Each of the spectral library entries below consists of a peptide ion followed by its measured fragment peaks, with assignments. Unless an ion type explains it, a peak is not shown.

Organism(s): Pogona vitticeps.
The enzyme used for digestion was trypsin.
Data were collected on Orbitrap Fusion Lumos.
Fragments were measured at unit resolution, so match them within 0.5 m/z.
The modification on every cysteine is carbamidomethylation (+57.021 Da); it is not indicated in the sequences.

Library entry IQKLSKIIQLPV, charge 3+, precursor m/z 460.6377
215.34=100.00% y2 | 242.28=31.20% b2 or b4++ | 328.37=6.76% y3 | 342.38=4.68% a3 | 440.41=8.42% y8-H2O++ | 483.40=11.02% b4 |
527.12=29.49% b9++ | 552.53=8.25% b5-H2O or y5-NH3 | 569.62=20.35% y5 | 574.68=8.91% b10-H2O++ | 583.67=17.16% b10++ | 681.54=6.32% b6-NH3 |
698.53=6.52% b6 | 811.58=26.95% b7 | 879.65=5.18% y8-H2O | 924.65=51.86% b8 | 1052.69=18.57% b9
Posterior probability: 99%

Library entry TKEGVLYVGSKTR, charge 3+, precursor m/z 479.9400
175.04=9.75% y1 | 230.12=10.98% b2 | 274.73=9.58% y5++ | 324.33=20.53% y6++ | 341.22=8.93% b3-H2O | 359.25=8.72% b3 |
462.48=28.08% y8++ | 491.36=21.21% y4 | 511.98=10.03% y9++ | 515.39=13.24% b5 | 540.52=27.12% y10++ | 548.35=100.00% y5 |
604.95=61.67% y11++ | 611.34=7.19% b6-NH3 | 628.32=26.01% b6 | 647.39=73.48% y6 | 791.52=29.72% b7 | 810.46=67.12% y7 |
923.55=24.71% y8
Posterior probability: 99%